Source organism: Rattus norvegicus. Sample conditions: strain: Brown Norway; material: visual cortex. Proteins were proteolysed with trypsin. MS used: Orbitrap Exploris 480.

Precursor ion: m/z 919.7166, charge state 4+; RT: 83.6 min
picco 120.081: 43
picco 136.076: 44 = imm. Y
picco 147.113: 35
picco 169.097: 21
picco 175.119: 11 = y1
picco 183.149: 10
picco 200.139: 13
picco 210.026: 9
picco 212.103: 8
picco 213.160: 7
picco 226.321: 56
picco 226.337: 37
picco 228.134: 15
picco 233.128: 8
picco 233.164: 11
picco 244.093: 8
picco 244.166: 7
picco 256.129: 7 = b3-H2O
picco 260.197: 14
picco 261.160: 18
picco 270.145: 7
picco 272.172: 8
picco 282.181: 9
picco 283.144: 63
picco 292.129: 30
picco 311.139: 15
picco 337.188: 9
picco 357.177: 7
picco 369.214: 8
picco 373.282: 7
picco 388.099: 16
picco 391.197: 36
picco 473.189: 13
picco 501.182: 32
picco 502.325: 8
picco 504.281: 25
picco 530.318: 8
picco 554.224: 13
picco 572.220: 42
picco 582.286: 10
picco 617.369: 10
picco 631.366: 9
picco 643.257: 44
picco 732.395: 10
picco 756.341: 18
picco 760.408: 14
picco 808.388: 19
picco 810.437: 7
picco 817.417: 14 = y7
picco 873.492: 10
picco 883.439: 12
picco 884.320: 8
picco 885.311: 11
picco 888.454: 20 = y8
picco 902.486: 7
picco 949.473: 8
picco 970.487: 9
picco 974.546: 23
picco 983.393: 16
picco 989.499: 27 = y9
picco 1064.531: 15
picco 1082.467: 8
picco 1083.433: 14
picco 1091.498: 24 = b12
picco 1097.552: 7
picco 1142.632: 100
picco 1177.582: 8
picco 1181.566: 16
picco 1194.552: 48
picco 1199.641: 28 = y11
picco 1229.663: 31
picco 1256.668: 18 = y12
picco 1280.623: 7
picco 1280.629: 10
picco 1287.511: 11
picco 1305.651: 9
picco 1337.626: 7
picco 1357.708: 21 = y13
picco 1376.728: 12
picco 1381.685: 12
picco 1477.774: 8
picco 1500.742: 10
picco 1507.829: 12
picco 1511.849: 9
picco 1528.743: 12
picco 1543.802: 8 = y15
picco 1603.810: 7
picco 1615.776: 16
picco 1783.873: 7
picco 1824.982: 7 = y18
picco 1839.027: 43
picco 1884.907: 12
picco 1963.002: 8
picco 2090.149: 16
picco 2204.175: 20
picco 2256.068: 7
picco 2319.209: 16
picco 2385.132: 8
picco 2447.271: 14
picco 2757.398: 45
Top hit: TTAGSYSSPPAAPYSTLQAPALSVTGPITANSEQIAR
How sure: 90%
Modifications: none; Elemental formula: C160H255N43O56; Theoretical neutral mass: 3674.8428 Da; Matched intensity: 13%; Measured neutral mass: 3674.837 Da; Order not shown by the fragments: T1-A12, P13-A19, P20-L22, S23-V24, P27-I28, N31-A36
Likely also present: FYQDLKDRDVTFSPATIEEELIK, 3+, precursor 919.80. Ions: 147.113 is y1, 260.197 is y2, 311.139 is b2, 373.282 is y3, 502.325 is y4, 554.224 is b4, 631.366 is y5, 760.408 is y6, 873.492 is y7, 974.546 is y8, 1142.632 is y10, 1181.566 is b9, 1229.663 is y11, 1280.629 is b10, 1376.728 is y12, 1477.774 is y13, 1528.743 is b12, 1615.776 is b13, 1783.873 is b15, 1884.907 is b16, 1963.002 is y17, 2204.175 is y19, 2319.209 is y20, 2385.132 is b20, 2447.271 is y21